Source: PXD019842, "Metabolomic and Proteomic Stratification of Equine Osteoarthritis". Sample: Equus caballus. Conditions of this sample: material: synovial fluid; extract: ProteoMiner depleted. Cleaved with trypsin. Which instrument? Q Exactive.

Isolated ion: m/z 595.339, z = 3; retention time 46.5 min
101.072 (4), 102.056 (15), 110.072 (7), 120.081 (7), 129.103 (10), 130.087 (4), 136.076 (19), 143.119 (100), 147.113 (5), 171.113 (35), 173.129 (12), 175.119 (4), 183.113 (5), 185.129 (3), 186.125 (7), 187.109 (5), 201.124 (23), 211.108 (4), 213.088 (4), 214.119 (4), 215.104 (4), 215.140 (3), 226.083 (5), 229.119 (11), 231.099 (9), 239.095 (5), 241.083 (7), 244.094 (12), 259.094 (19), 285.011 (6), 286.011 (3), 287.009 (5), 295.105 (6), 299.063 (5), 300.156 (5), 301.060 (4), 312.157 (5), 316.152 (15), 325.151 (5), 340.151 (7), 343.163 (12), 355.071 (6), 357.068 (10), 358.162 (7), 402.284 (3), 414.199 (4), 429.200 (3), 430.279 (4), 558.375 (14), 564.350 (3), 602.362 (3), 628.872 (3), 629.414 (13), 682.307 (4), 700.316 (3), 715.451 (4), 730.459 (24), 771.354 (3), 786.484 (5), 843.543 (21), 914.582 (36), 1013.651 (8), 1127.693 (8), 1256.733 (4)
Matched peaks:
ion	m/z
y1 +K	147.113
y3 +VR	402.284
y5 +GV	558.375
y6 +A	629.414
y7 +T	730.459
y8 +L	843.543
y9 +A	914.582
y10 +V	1013.651
y11 +N	1127.693
y11 2+	564.350
y12 +E	1256.733
y12 2+	628.872
b2 +AV	171.113
b3 +E	300.156
b4 +E	429.200
b7 +VEN	771.354
y1-H2O	129.103
y1-NH3	130.087
a2	143.119
internal AL	185.129
internal NV-CO	186.125
internal VE-CO	201.124
internal VE-H2O	211.108
internal NV	214.119
internal LT	215.140
internal EN-H2O	226.083
internal VE	229.119
internal EE-CO	231.099
internal EE-H2O	241.083
internal EN	244.094
internal EE	259.094
internal VEN-H2O	325.151
internal VEE-H2O	340.151
internal VEN	343.163
internal VEE	358.162
internal ENVA	414.199
imm(E)	102.056
Rank 1: AVEEVENVALTAGVVRK [firm, 99%]
PTMs: none
Chemical formula: C77H134N22O26
Intensity explained: 74%
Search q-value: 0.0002